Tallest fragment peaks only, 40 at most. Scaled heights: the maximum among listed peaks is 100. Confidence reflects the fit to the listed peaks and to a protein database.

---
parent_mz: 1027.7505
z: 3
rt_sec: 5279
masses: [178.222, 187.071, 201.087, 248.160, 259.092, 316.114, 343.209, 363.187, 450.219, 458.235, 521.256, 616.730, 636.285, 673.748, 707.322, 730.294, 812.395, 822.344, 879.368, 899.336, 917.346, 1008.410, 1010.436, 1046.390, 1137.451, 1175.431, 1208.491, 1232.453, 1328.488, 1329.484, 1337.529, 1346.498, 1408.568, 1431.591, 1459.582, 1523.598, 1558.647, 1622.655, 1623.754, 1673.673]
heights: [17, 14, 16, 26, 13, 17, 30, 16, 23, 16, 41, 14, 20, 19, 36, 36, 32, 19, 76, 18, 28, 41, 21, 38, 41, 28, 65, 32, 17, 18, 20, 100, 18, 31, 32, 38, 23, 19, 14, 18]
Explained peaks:
- y2 +TK, 248.16
- y3 +D, 363.19
- y4 +S, 450.22
- y5 +A, 521.26
- y6 +D, 636.29
- y7 +A, 707.32
- y8 +D, 822.34
- y9 +G, 879.37
- y10 +E, 1008.41
- y11 +E, 1137.45
- y12 +A, 1208.49
- y13 +E, 1337.53
- y14 +A, 1408.57
- y15 +D, 1523.60
- y16 +V, 1622.66
- b2 +EE, 259.09
- b7, 917.35
- b8 +E, 1046.39
- b9 +E, 1175.43
- b10 +G, 1232.45
- b10^2, 616.73
- b11 +N, 1346.50
- b11^2, 673.75
- b12 +I, 1459.58
- b12^2, 730.29
- b13 +V, 1558.65
- b14 +D, 1673.67
- b7-H2O, 899.34
- b11-H2O, 1328.49
- a12, 1431.59
- internal-EG, 187.07
- internal-AE, 201.09
- internal-EEG, 316.11
- b11-H2O+i, 1329.48
Call: EEERDEEEEGNIVDAEAEEGDADASDTK
Posterior probability: 0.99
PTMs: none | Elemental formula: C120H185N33O62 | Calculated mass: 3080.2338 Da | Explained intensity: 89% | Bonds covered: 21 of 27 | Source protein: DNA-directed RNA polymerase I subunit RPA1 (Polr1a, O35134) | Location: 1396-1423 | Species: Mus musculus | Neutral mass: 3080.230 Da | Residues the ladder does not order: E3-E7, T27-K28

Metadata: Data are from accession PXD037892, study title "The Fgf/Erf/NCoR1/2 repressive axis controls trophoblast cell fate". This sample is of Mus musculus origin. Conditions of this sample: strain: TSGFP trophoblast stem cell line; material: trophoblast stem cells; genotype: Tbl1x-3xFlag overexpression; treatment: PD0325901; dose: 3 µM; extract: anti-FLAG co-immunoprecipitation of nuclear extract, on-bead digest; method: Orbitrap Fusion Lumos. Proteins were digested with trypsin. Tandem mass spectra were obtained by HCD.